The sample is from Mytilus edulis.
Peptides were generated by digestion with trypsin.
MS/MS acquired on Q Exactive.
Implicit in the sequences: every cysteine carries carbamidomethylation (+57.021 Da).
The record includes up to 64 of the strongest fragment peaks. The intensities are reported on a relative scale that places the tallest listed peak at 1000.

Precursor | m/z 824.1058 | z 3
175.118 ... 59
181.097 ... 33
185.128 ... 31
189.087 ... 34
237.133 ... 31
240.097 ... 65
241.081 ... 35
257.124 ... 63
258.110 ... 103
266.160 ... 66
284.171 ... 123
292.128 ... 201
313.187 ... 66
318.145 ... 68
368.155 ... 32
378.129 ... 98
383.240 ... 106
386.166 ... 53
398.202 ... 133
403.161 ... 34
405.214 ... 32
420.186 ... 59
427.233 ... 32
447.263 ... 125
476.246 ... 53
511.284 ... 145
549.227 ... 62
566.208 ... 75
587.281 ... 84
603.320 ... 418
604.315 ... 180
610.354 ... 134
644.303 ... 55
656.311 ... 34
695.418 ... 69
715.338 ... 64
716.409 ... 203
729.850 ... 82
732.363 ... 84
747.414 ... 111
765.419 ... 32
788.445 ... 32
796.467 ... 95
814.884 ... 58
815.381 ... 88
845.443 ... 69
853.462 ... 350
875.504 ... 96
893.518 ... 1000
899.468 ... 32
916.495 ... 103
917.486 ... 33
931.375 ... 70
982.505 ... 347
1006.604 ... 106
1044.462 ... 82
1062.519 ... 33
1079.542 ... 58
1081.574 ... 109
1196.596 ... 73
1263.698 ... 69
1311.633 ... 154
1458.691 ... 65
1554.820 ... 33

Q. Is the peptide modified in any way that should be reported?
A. None to report.

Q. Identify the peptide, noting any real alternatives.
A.
- LAQQYQLAYQEQIPTAQIVHK [high]

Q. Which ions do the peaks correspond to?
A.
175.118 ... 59 ?
181.097 ... 33 ?
185.128 ... 31 b2
189.087 ... 34 ?
237.133 ... 31 ?
240.097 ... 65 ?
241.081 ... 35 ?
257.124 ... 63 ?
258.110 ... 103 ?
266.160 ... 66 y2-H2O
284.171 ... 123 y2
292.128 ... 201 ?
313.187 ... 66 b3
318.145 ... 68 ?
368.155 ... 32 int QEQ-H2O
378.129 ... 98 ?
383.240 ... 106 y3
386.166 ... 53 int QEQ
398.202 ... 133 int PTAQ
403.161 ... 34 ?
405.214 ... 32 int YQL
420.186 ... 59 int QQY
427.233 ... 32 ?
447.263 ... 125 y8²⁺
476.246 ... 53 int YQLA
511.284 ... 145 int PTAQI
549.227 ... 62 int YQEQ
566.208 ... 75 ?
587.281 ... 84 b5-NH3
603.320 ... 418 ?
604.315 ... 180 b5
610.354 ... 134 int PTAQIV
644.303 ... 55 ?
656.311 ... 34 ?
695.418 ... 69 y6
715.338 ... 64 b6-NH3
716.409 ... 203 ?
729.850 ... 82 ?
732.363 ... 84 b6
747.414 ... 111 ?
765.419 ... 32 ?
788.445 ... 32 ?
796.467 ... 95 y7
814.884 ... 58 ?
815.381 ... 88 ?
845.443 ... 69 b7
853.462 ... 350 ?
875.504 ... 96 y8-H2O
893.518 ... 1000 y8
899.468 ... 32 b8-NH3
916.495 ... 103 b8
917.486 ... 33 ?
931.375 ... 70 ?
982.505 ... 347 ?
1006.604 ... 106 y9
1044.462 ... 82 ?
1062.519 ... 33 b9-NH3
1079.542 ... 58 b9
1081.574 ... 109 ?
1196.596 ... 73 ?
1263.698 ... 69 y11
1311.633 ... 154 ?
1458.691 ... 65 ?
1554.820 ... 33 y13